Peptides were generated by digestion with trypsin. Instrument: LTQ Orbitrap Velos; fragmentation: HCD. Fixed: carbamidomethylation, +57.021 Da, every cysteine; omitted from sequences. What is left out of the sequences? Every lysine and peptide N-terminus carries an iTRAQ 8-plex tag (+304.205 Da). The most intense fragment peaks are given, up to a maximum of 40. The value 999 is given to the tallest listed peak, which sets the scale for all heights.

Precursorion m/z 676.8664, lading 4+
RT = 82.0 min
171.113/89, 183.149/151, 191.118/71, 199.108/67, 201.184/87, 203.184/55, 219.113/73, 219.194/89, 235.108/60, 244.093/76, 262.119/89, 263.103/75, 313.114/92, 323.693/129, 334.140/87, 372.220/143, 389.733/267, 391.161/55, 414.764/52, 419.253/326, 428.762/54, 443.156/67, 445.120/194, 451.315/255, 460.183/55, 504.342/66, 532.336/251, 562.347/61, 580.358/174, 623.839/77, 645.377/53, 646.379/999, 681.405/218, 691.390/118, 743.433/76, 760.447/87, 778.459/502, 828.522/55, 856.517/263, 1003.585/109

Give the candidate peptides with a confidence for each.
NLNPIFNESFAFDIPTEK (confidence 99%)

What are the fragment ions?
internal PT-CO (171.113) | internal FA-CO (191.118) | internal PT (199.108) | internal FA (219.113) | internal SF (235.108) | internal NE (244.093) | internal FN (262.119) | internal FD (263.103) | internal AFD (334.140) | y4^2+ (389.733) | internal FNE (391.161) | b1 (419.253) | y1 (451.315) | a2 (504.342) | b2 (532.336) | y2-H2O (562.347) | y2 (580.358) | b3 (646.379) | y3 (681.405) | b4 (743.433) | y4-H2O (760.447) | y4 (778.459) | a5 (828.522) | b5 (856.517) | b6 (1003.585)

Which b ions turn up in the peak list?
b1, b2, b3, b4, b5 and b6.

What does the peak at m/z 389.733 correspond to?
m/z 389.733 is labelled y4^2+, which refers to the last 4 residues (PTEK), charge 2+.

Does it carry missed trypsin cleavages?
Zero.